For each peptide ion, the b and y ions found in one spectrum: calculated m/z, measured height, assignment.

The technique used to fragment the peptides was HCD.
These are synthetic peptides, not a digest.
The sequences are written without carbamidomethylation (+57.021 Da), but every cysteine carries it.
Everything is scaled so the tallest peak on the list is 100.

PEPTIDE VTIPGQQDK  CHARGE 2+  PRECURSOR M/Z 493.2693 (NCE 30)
147.113: 1 <y1>
201.123: 18 <b2>
336.669: 30 <y6^2+>
390.198: 2 <y3>
393.211: 6 <y7^2+>
518.257: 1 <y4>
575.278: 6 <y5>
672.331: 100 <y6>
785.415: 13 <y7>
886.463: 5 <y8>

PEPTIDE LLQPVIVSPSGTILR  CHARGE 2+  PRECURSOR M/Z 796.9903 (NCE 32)
175.119: 3 <y1>
227.175: 18 <b2>
355.234: 15 <b3>
372.224: 1 <y7^2+>
551.355: 3 <b5>
619.877: 8 <y12^2+>
646.388: 1 <y6>
664.439: 2 <b6>
743.441: 25 <y7>
830.473: 45 <y8>
929.541: 46 <y9>
1042.625: 26 <y10>
1141.694: 9 <y11>
1238.747: 100 <y12>
1366.805: 2 <y13>

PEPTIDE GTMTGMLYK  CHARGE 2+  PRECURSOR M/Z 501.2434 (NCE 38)
147.113: 54 <y1>
159.076: 33 <b2>
290.117: 81 <b3>
310.176: 100 <y2>
391.165: 2 <b4>
423.260: 35 <y3>
554.301: 11 <y4>
611.322: 48 <y5>
712.370: 62 <y6>
843.410: 17 <y7>